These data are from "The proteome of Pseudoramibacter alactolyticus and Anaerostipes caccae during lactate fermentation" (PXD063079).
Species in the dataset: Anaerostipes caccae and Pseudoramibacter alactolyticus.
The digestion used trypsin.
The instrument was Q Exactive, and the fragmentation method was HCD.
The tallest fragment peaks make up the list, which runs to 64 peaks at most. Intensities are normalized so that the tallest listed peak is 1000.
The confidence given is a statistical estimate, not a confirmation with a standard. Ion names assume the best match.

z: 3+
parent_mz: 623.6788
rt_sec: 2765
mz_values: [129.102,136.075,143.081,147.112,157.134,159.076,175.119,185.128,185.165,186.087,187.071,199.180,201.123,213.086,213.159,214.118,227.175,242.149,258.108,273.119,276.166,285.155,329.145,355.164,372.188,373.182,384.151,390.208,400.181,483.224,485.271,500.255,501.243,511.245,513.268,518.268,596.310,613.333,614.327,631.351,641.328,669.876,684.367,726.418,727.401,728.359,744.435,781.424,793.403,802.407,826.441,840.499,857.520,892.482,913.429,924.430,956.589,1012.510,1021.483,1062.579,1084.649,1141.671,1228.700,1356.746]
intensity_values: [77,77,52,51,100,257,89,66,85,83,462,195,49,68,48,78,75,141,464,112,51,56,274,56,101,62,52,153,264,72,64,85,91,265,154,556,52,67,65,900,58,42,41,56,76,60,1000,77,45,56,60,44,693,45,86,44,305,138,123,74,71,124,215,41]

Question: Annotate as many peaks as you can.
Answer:
175.119  y1 +R
276.166  y2 +T
390.208  y3 +N
518.268  y4 +Q
631.351  y5 +L
744.435  y6 +L
857.520  y7 +L
956.589  y8 +V
1084.649  y9 +Q
1141.671  y10 +G
1228.700  y11 +S
1356.746  y12 +Q
187.071  b2 +DA
258.108  b3 +A
329.145  b4 +A
400.181  b5 +A
513.268  b6 +L
641.328  b7 +Q
728.359  b8 +S
913.429  b10 +GQ
1012.510  b11 +V
373.182  y3-17
500.255  y4-18
501.243  y4-17
613.333  y5-18
614.327  y5-17
726.418  y6-18
727.401  y6-17
840.499  y7-17
669.876  y12-18(2+)
159.076  a2
372.188  a5
485.271  a6
143.081  internal AA
157.134  internal AL-28
185.128  internal AL
185.165  internal VL-28
186.087  internal GQ
199.180  internal LL-28
213.159  internal VL
214.118  internal AAA
227.175  internal LL
242.149  internal LQ
273.119  internal QSG
285.155  internal GQV

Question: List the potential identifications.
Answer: DAAAALQSGQVLLLQNTR
Probability: 99%

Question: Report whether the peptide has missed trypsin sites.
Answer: Zero missed sites.

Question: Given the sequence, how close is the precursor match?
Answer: The expected m/z is 623.6778, making the error +1.6 ppm.

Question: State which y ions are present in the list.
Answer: y1, y2, y3, y4, y5, y6, y7, y8, y9, y10, y11 and y12.